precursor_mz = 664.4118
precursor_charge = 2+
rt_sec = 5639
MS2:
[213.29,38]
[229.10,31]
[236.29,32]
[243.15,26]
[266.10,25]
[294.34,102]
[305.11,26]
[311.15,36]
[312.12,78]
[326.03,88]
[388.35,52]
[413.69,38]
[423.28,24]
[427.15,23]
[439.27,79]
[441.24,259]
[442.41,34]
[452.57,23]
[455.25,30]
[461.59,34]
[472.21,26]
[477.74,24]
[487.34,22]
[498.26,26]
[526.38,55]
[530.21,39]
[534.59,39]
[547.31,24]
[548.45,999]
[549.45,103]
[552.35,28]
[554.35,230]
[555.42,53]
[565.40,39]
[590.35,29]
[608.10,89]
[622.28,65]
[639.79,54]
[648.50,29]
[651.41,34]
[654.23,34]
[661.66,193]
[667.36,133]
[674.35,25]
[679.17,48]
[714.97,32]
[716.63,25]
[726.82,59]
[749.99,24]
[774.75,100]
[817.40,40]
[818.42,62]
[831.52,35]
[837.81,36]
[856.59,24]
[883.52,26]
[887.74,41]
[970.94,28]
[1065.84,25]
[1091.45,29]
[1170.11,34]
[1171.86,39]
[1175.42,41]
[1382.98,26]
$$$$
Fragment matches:
213.29  b2
294.34  b3-H2O
312.12  b3
423.28  b4-H2O
441.24  b4
442.41  b4 isotope
526.38  a5
548.45  y2
549.45  y2 isotope
554.35  b5
555.42  b5 isotope
661.66  y3
667.36  b6
774.75  y4
887.74  y5
Assignment: DPVEILIPK[+304.2071]
Conf.: 99%
Next best: none in contention
Molecular formula: C56[13C]7H107N11[15N]2O17; Mass error: +0.5 ppm; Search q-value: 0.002; Neutral mass: 1326.809 Da; Order taken from the database: D1-P2, P8-K9

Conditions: This one is from Homo sapiens. Protease used: trypsin. Acquisition details: instrument Orbitrap Eclipse, fragmentation HCD. Fragments were measured at unit resolution, so match them within 0.5 m/z.